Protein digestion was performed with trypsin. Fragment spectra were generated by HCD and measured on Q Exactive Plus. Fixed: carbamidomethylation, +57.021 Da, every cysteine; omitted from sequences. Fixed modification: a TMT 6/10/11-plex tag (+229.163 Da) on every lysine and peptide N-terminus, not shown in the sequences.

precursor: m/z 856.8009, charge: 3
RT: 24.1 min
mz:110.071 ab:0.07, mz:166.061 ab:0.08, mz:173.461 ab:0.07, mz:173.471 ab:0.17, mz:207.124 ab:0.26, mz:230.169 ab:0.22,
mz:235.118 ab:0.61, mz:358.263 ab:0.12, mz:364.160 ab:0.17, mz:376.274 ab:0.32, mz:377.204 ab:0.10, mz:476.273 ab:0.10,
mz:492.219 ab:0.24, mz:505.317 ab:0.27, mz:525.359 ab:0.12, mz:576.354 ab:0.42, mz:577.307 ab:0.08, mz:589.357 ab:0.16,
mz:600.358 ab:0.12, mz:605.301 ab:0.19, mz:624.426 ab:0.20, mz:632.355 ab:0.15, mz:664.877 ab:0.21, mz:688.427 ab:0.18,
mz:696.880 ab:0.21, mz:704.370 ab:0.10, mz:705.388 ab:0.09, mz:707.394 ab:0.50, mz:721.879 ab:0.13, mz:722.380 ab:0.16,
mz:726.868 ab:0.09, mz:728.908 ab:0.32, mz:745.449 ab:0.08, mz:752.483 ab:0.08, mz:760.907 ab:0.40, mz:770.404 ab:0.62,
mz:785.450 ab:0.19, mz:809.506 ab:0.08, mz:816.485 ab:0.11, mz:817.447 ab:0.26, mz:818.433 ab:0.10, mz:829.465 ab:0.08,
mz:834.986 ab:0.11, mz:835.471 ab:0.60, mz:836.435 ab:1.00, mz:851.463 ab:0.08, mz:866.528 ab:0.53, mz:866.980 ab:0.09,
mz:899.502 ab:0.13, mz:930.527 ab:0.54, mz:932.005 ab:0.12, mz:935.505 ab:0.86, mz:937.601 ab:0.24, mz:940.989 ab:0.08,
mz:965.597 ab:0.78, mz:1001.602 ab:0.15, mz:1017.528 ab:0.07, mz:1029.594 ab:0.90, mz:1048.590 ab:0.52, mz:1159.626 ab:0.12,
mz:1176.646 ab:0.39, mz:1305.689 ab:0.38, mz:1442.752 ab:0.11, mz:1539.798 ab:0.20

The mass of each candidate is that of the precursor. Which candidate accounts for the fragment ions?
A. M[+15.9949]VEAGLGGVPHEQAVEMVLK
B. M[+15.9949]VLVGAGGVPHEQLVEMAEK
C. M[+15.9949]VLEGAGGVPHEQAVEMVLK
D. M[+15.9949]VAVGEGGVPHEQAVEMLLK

M[+15.9949]VLVGAGGVPHEQLVEMAEK, labeled B.

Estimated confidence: 0.99
Matched peaks: 110.071 -> imm. H, 207.124 -> int PH-CO, 230.169 -> cleaved tag, 235.118 -> int PH, 358.263 -> y1-H2O, 364.160 -> int PHE, 376.274 -> y1, 377.204 -> b1, 476.273 -> b2, 492.219 -> int PHEQ, 505.317 -> y2, 525.359 -> b3-CH4SO, 576.354 -> y3, 589.357 -> b3, 605.301 -> int PHEQL, 624.426 -> b4-CH4SO, 632.355 -> b11^2, 688.427 -> b4, 696.880 -> b12^2, 704.370 -> int PHEQLV, 707.394 -> y4, 721.879 -> y10^2, 722.380 -> y10^2 M+1, 745.449 -> b5, 752.483 -> b6-CH4SO, 760.907 -> b13^2, 770.404 -> y11^2, 809.506 -> b7-CH4SO, 816.485 -> b6, 817.447 -> b14^2, 818.433 -> y5-H2O, 835.471 -> precursor-CH4SO^3, 836.435 -> y5, 866.528 -> b8-CH4SO, 866.980 -> b15^2, 930.527 -> b8, 935.505 -> y6, 940.989 -> y16^2, 965.597 -> b9-CH4SO, 1001.602 -> a9, 1029.594 -> b9, 1048.590 -> y7, 1159.626 -> y8-NH3, 1176.646 -> y8, 1305.689 -> y9, 1442.752 -> y10, 1539.798 -> y11